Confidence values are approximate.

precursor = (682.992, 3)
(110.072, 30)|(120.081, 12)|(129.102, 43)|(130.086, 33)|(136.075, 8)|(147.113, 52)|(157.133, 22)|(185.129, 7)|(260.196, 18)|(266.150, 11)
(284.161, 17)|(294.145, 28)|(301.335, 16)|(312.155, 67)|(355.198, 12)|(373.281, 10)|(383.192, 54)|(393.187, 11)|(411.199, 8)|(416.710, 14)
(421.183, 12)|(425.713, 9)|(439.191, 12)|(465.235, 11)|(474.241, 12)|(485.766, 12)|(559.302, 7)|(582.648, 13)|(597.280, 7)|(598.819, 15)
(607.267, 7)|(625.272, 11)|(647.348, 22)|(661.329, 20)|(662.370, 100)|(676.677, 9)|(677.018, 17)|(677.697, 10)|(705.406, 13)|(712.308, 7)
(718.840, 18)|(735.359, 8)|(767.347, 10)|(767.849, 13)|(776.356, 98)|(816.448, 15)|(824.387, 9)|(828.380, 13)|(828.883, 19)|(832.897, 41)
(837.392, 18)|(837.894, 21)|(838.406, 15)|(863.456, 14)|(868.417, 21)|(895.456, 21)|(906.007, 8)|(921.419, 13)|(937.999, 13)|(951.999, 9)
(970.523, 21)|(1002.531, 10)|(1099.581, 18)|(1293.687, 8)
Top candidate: (pyro)-QSIAIDDCTFHQCVRLSK
Estimated probability: 90%
PTMs: cyclisation to pyroglutamate on the N-terminus | Calculated monoisotopic mass: 2045.9663 Da | Bond coverage: 9 of 17 | Protein match: AP-2 complex subunit mu (Ap2m1, P84091) | Protein positions: 239-256
What each peak is: imm(H) = 110.07 | imm(F) = 120.08 | y1-H2O = 129.10 | y1-NH3 = 130.09 | y1 = 147.11 | internal IA-CO = 157.13 | internal IA = 185.13 | a3 = 284.16 | b3-H2O = 294.15 | b3 = 312.16 | a4 = 355.20 | b4 = 383.19 | y8²⁺ = 485.77 | y9²⁺ = 559.30 | y11²⁺ = 661.33 | y6 = 705.41 | y12²⁺ = 718.84 | y13-H2O²⁺ = 767.35 | y13-NH3²⁺ = 767.85 | y13²⁺ = 776.36 | y14-NH3²⁺ = 824.39 | y14²⁺ = 832.90 | y15²⁺ = 868.42 | y8 = 970.52 | y9-H2O = 1099.58
Probable co-eluting peptide: ETAHWKPPPWNDVDILK [z=3] - y2 = 260.20 | y3 = 373.28 | b4 = 439.19 | b5 = 625.27 | y7 = 816.45 | y8 = 1002.53 | y11 = 1293.69

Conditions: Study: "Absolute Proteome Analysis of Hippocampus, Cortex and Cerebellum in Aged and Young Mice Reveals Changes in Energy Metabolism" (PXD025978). The sample comes from Mus musculus. Conditions of this sample: strain: C57BL/10J; extract: SDS lysate, MED FASP LysC and trypsin digest. Enzymatic digestion was performed using trypsin. The spectra come from Q Exactive HF, and fragmentation was by HCD.